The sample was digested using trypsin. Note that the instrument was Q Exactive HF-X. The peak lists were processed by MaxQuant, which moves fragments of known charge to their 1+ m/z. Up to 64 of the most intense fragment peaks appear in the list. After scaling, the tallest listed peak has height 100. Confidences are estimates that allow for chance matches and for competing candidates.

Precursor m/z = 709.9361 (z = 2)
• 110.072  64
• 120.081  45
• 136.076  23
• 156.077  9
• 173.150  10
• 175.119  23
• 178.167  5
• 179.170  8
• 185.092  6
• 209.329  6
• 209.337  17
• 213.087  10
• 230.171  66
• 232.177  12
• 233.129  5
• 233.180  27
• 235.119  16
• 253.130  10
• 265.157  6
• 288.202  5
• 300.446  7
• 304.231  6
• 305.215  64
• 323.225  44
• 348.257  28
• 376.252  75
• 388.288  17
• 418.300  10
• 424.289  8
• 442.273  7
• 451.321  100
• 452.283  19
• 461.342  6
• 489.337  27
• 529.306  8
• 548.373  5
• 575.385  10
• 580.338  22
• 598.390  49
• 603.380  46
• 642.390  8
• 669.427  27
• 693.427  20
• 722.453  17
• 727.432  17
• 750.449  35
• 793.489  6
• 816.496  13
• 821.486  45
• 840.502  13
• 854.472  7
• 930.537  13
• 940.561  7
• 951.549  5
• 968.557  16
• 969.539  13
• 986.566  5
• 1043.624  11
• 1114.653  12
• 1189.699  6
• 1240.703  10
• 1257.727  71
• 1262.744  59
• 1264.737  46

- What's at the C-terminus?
  K, that is, lysine.

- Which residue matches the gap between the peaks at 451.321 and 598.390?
  The distance between the peaks is 147.069, which fits the residue mass of phenylalanine (F), 147.068.

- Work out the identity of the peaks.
  y1 at 451.321, b1 at 376.252, tag ion at 305.215, y2 at 598.390, b3 at 603.380, immonium F at 120.081, b5 at 821.486, b4 at 750.449, a1 at 348.257, y3 at 669.427, b2 at 489.337, a4 at 722.453, b6 at 968.557, y4 at 816.496, y5 at 930.537, y6 at 1043.624, a3 at 575.385, a6 at 940.561, a2 at 461.342, a5 at 793.489

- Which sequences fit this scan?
  (+304.21)-ALNFAFK(+304.21)
Confidence: near certain